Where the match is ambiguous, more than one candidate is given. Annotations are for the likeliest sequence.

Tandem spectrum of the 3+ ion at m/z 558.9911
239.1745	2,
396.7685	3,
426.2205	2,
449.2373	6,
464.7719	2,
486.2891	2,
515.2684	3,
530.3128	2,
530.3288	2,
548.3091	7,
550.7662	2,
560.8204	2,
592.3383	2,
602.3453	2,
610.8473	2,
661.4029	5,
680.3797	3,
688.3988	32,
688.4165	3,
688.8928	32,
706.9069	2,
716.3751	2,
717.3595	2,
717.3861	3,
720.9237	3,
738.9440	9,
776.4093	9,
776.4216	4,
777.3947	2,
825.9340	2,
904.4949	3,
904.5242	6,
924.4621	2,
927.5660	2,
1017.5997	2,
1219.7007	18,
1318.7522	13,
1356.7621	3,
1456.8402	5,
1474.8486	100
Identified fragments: 449.24 (y5) | 548.31 (y6 +V) | 661.40 (y7 +I) | 776.41 (y8 +D) | 904.52 (y9 +K) | 1017.60 (y10 +L) | 1219.70 (y12 +TT) | 1318.75 (y13 +V) | 688.40 (y14++ +G) | 1474.85 (y15 +V) | 1456.84 (y15-H2O)
Ranked matches:
1. SIVGVTTLKDIVSSAGK, 0.99
Modified residues: none | Elemental formula: C73H131N19O25 | Monoisotopic mass: 1673.9564 Da | Precursor error: -2.9 ppm | Cleavages seen: 10 of 16 | Stretches of unproven order: S1-I2, S13-K17

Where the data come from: The sample under study is from Chryseobacterium nematophagum. Conditions of this sample: material: culture supernatant (secreted proteins); genotype: wild type; time: overnight culture; extract: TCA precipitation. Protease used: trypsin. The spectra were recorded on timsTOF HT.